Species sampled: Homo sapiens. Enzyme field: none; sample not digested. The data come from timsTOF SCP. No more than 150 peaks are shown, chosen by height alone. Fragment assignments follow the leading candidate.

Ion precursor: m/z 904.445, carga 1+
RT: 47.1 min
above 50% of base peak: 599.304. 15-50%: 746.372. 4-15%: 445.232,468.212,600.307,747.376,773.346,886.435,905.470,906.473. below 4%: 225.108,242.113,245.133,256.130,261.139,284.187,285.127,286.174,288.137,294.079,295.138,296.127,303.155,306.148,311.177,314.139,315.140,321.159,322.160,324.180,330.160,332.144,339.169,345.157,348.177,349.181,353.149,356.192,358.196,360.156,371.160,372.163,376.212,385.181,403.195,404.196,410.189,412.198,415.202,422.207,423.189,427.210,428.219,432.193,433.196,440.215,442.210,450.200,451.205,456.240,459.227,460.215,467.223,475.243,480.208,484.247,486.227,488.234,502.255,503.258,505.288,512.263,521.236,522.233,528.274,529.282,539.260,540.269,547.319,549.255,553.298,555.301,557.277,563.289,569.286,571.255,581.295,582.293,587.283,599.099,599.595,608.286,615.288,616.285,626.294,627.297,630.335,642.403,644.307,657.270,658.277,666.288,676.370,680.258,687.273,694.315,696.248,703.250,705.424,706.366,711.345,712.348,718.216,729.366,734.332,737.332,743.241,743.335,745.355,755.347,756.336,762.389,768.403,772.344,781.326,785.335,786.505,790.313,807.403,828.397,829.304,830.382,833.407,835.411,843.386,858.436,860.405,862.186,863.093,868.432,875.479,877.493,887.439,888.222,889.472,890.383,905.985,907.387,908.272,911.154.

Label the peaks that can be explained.
348.177 is y3, 445.232 is y4, 502.255 is y5, 599.304 is y6, 746.372 is y7, 833.407 is y8, 306.148 is b3, 403.195 is b4, 460.215 is b5, 557.277 is b6, 644.307 is b7, 773.346 is b8, 484.247 is y5-H2O, 581.295 is y6-H2O, 385.181 is b4-H2O, 442.210 is b5-H2O, 539.260 is b6-H2O, 626.294 is b7-H2O, 755.347 is b8-H2O, 529.282 is a6, 745.355 is a8, 886.435 is precursor-H2O, 242.113 is int. GPS, 245.133 is int. FP, 296.127 is int. PSE-H2O, 314.139 is int. PSE, 339.169 is int. PGPS, 371.160 is int. GPSE, 468.212 is int. PGPSE, 503.258 is y5 iso1, 540.269 is b6-H2O iso1, 582.293 is y6-H2O iso1, 600.307 is y6 iso1, 627.297 is b7-H2O iso1, 747.376 is y7 iso1, 887.439 is precursor-H2O iso1

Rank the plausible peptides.
#1 ASFPGPSEL - firm

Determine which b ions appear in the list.
b3, b4, b5, b6, b7 and b8.

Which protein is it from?
Growth/differentiation factor 15 (GDF15, Q99988), residues 38 to 46.

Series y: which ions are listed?
y3, y4, y5, y6, y7 and y8.

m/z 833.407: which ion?
m/z 833.407, ion y8, the last 8 residues (SFPGPSEL), charge 1+.